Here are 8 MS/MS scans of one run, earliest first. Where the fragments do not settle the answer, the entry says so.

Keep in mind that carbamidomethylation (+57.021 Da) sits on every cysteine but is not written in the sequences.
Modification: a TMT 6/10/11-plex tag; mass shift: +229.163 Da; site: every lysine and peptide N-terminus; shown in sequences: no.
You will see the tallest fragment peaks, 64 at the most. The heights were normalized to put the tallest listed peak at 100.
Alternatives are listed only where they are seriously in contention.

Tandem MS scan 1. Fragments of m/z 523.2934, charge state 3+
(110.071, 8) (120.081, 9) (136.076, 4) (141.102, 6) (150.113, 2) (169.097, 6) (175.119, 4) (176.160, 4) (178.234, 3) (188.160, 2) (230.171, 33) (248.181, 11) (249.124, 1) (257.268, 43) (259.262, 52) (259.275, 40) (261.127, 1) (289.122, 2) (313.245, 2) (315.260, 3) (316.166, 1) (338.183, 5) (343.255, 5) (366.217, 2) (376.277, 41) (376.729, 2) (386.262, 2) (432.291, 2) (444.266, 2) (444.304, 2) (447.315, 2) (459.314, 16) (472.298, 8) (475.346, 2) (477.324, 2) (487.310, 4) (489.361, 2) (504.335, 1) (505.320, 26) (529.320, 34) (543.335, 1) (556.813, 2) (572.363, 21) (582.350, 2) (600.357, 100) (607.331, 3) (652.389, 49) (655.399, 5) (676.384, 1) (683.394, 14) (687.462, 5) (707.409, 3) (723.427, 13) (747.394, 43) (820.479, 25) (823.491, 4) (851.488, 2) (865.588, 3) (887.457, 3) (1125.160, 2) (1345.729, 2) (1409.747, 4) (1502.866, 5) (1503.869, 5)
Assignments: b4 = 600.357; y3 = 652.389; b5 = 747.394; y1 = 376.277; b3 = 529.320; intact tag = 230.171; y2 = 505.320; y5 = 820.479; a4 = 572.363; b5-CH4SO = 683.394; y4 = 723.427; imm(F) = 120.081; b2 = 472.298; internal PA = 169.097; internal PA-CO = 141.102; b1 = 343.255; y2-H2O = 487.310; a1 = 315.260; b7-CH4SO = 851.488; a2 = 444.304; b4-H2O = 582.350; internal PAF = 316.166
Putative IDs: {"LEGAM[+15.9949]PAFEK at M+1": "99%"}
Stretches of unproven order: none

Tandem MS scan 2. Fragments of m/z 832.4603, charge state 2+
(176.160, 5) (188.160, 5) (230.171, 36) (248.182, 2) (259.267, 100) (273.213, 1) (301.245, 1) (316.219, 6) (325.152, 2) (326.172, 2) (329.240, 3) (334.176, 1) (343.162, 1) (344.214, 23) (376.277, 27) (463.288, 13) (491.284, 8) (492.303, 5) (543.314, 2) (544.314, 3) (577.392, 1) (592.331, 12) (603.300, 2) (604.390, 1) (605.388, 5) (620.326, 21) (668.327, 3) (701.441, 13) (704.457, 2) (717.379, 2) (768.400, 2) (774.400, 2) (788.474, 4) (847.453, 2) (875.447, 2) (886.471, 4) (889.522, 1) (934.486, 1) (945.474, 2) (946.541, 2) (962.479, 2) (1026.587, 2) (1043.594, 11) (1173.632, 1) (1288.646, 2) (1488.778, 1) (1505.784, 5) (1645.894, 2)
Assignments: intact tag = 230.171; y1 = 376.277; b1 = 344.214; b3 = 620.326; y4 = 701.441; a2 = 463.288; a3 = 592.331; y8 = 1043.594; b2 = 491.284; a1 = 316.219; y3 M+1 = 605.388; y5 = 788.474; b7 = 962.479; internal PLD = 326.172; b5 = 774.400; a6 = 847.453; b4 = 717.379; b6 = 875.447; y7 = 946.541; b3-NH3 = 603.300; a7 = 934.486; y3 = 604.390; y6 = 889.522; internal PGTS = 343.162
Putative IDs: {"NFEPGTSPLDK at M+1": "99%"}
Stretches of unproven order: L9-D10

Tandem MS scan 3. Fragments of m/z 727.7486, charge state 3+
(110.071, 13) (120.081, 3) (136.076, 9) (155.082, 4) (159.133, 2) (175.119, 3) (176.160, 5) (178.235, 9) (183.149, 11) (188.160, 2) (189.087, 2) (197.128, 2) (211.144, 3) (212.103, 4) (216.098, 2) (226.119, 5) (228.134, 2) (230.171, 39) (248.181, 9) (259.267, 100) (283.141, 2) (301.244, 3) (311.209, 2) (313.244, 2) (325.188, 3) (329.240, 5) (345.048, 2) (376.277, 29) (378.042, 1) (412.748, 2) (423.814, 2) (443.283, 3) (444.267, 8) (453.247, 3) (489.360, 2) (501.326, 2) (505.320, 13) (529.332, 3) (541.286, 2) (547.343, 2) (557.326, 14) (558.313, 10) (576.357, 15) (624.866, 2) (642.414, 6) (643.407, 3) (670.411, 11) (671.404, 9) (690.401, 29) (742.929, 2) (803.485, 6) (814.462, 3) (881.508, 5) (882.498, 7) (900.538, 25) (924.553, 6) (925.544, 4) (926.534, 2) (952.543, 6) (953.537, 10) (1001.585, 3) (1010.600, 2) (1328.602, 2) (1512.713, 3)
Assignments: intact tag = 230.171; y1 = 376.277; y4 = 690.401; y6 = 900.538; y3 = 576.357; b3 = 557.326; y2 = 505.320; b4 = 670.411; y5 = 803.485; b8 = 952.543; a4 = 642.414; a8 = 924.553; internal PGA = 226.119; b1 = 329.240; b7 = 881.508; internal GPG = 212.103; a3 = 529.332; internal PIN = 325.188; y7 = 1001.585; a1 = 301.244; b2 = 443.283; internal GPGA = 283.141
Putative IDs: {"VNNIGPGAIN[+0.9840]TPINAEK": "75%", "VNNIGPGAINTPINAEK at M+1": "20%"}

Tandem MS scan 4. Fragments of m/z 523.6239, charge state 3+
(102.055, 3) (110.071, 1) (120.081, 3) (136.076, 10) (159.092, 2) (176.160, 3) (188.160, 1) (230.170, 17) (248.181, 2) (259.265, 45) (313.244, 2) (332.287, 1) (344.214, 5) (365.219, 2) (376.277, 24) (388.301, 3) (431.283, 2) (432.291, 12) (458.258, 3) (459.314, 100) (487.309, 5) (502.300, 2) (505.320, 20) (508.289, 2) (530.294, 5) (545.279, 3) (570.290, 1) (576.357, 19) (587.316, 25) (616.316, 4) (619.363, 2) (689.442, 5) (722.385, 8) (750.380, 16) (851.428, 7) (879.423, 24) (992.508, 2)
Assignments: b3 = 587.316; y1 = 376.277; b5 = 879.423; y2 = 505.320; y3 = 576.357; intact tag = 230.170; b4 = 750.380; imm(Y) = 136.076; a4 = 722.385; a5 = 851.428; b1 = 344.214; y4 = 689.442; b2 = 530.294; y2-H2O = 487.309; imm(E) = 102.055; a2 = 502.300; imm(W) = 159.092; b6 = 992.508; b3-NH3 = 570.290
Putative IDs: {"NWGYELAEK at M+1": "99%"}
Stretches of unproven order: none

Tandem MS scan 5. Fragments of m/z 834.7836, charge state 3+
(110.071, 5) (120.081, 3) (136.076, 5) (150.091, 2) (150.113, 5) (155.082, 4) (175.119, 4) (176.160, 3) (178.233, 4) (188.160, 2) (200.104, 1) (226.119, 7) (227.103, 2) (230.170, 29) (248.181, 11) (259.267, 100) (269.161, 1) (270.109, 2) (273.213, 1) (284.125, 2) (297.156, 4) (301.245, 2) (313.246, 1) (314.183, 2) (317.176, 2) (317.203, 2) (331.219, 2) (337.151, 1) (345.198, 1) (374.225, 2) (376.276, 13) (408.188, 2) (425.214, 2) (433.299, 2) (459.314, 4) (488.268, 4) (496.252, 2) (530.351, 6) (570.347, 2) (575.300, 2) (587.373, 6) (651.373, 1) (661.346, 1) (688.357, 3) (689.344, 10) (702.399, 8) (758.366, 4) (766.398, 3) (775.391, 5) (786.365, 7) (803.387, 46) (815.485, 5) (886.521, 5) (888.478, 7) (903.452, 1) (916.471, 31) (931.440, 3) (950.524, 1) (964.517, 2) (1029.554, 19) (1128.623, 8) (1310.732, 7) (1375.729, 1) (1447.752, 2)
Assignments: b6 = 803.387; b7 = 916.471; intact tag = 230.170; b8 = 1029.554; y1 = 376.276; b5 = 689.344; b9 = 1128.623; y4-CH4SO = 702.399; a7 = 888.478; internal PGA = 226.119; y11-CH4SO = 1310.732; b6-NH3 = 786.365; y3-CH4SO = 587.373; y5-CH4SO = 815.485; y6-CH4SO = 886.521; a6 = 775.391; internal PGAA = 297.156; b3 = 488.268; y2-CH4SO = 459.314; y4 = 766.398; b4 = 575.300; internal PGAAQA = 496.252; internal PGAAQ = 425.214; b2 = 374.225; b1 = 317.203; a5 = 661.346; y6 = 950.524; y3 = 651.373; internal GAA = 200.104
Putative IDs: {"SGNSNNLLVPGAAQAIDQM[+15.9949]K": "99%"}
Specificity: one end was not made by the enzyme
Stretches of unproven order: P10-Q14, A15-I16, Q18-M19

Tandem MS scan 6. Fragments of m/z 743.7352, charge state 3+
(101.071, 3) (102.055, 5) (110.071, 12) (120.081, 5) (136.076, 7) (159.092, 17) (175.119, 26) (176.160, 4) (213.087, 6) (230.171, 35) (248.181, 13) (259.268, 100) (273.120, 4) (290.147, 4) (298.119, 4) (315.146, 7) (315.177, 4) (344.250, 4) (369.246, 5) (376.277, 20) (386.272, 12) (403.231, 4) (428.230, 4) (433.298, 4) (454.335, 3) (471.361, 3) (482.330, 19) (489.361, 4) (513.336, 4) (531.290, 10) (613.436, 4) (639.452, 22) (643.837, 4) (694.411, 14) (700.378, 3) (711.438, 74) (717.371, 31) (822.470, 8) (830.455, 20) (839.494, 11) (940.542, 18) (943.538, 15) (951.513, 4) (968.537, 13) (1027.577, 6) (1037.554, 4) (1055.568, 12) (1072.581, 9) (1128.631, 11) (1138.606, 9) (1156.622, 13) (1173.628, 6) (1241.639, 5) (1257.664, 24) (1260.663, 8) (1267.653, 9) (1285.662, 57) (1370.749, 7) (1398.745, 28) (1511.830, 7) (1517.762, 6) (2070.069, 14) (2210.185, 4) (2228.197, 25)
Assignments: b4 = 711.438; b9 = 1285.662; intact tag = 230.171; y5 = 717.371; b10 = 1398.745; y1 = 175.119; parent = 2228.197; a9 = 1257.664; y6 = 830.455; b2-NH3 = 482.330; a6 = 940.542; imm(W) = 159.092; y7 = 943.538; b4-NH3 = 694.411; b6 = 968.537; b8 = 1156.622; b7 = 1055.568; b1 = 386.272; a8 = 1128.631; b5 = 839.494; y4 = 531.290; b9-H2O = 1267.653; y8 = 1072.581; b8-H2O = 1138.606; b5-NH3 = 822.470; y10 = 1260.663; internal WQ = 315.146; b11 = 1511.830; a10 = 1370.749; internal PD = 213.087; y9 = 1173.628; y12 = 1517.762; a7 = 1027.577; imm(E) = 102.055; y2-NH3 = 273.120; y3 = 403.231; b7-H2O = 1037.554; b6-NH3 = 951.513; internal IWQ = 428.230; y2 = 290.147; imm(Q) = 101.071; a2 = 471.361
Putative IDs: {"RLPDQESTELIWQIDR at M+1": "99%"}
Stretches of unproven order: L2-D4

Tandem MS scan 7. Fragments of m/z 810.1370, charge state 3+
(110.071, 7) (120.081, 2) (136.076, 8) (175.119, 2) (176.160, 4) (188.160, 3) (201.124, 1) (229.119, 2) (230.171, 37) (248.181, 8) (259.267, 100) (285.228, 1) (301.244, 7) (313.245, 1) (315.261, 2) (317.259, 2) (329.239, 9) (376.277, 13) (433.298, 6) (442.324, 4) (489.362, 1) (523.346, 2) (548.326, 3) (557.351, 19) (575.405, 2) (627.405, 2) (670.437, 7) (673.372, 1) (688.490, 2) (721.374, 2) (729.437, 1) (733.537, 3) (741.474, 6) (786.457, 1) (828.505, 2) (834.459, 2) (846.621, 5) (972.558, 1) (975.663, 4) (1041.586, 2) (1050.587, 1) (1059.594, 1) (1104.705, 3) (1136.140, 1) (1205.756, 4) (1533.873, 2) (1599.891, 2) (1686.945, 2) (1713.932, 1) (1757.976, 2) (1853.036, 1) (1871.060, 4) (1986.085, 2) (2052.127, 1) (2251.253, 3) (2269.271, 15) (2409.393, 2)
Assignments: intact tag = 230.171; b3 = 557.351; y1 = 376.277; b1 = 329.239; imm(Y) = 136.076; a1 = 301.244; b4 = 670.437; b5 = 741.474; y3 = 846.621; y4 = 975.663; b2 = 442.324; y13 = 1871.060; y6 = 1205.756; y2 = 733.537; y5 = 1104.705; y12 = 1757.976; b6 = 828.505; b9-H2O = 1041.586; y11 = 1686.945; y14 = 1986.085; y10 = 1599.891; b15 = 2052.127; b8 = 972.558; internal EELK = 729.437; y13-H2O = 1853.036; b9 = 1059.594
Putative IDs: {"VLDLASGSSYTEELKK at M+1": "99%"}
Stretches of unproven order: G7-S8

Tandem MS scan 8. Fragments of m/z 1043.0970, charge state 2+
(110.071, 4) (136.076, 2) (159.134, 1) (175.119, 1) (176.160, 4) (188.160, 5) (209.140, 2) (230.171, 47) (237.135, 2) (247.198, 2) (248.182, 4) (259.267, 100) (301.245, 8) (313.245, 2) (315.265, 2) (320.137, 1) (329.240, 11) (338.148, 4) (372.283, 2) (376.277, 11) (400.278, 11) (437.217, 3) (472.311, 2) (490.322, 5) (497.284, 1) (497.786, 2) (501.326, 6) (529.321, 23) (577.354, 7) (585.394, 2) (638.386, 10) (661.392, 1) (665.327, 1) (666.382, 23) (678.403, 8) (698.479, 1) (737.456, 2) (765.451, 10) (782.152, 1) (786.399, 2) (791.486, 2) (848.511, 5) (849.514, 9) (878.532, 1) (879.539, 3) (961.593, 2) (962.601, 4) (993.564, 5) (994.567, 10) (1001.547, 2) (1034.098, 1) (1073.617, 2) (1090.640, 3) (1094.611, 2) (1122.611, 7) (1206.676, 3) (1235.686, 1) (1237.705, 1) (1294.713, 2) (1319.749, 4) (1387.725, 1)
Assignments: intact tag = 230.171; b4 = 666.382; b3 = 529.321; b2 = 400.278; b1 = 329.240; y1 = 376.277; b5 = 765.451; b7 M+1 = 994.567; a4 = 638.386; y6 M+1 = 849.514; y4 = 678.403; a1 = 301.245; y3 = 577.354; b8 = 1122.611; a3 = 501.326; y2 = 490.322; y6 = 848.511; b7 = 993.564; imm(H) = 110.071; y7 M+1 = 962.601; internal AEH = 338.148; y8 = 1090.640; internal AEHV = 437.217; b6 M+1 = 879.539; y2-H2O = 472.311; a5 = 737.456; y8-NH3 = 1073.617; y7 = 961.593; a2 = 372.283; a8 = 1094.611; b7^2 M+1 = 497.786; y5 = 791.486; b6 = 878.532; b9 = 1235.686; b7^2 = 497.284; internal AEH-H2O = 320.137
Putative IDs: {"VAEHVLDEIGITSNK at M+2": "99%"}
Stretches of unproven order: none

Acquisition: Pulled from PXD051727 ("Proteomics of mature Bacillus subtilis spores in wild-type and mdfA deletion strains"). In terms of species, the sample is from Bacillus subtilis PY79. Experimental condition: strain: PY79; material: mature spores; extract: high pH reversed-phase peptide fraction; fraction: 4. Protease for the digest: trypsin. Instrument: Orbitrap Fusion.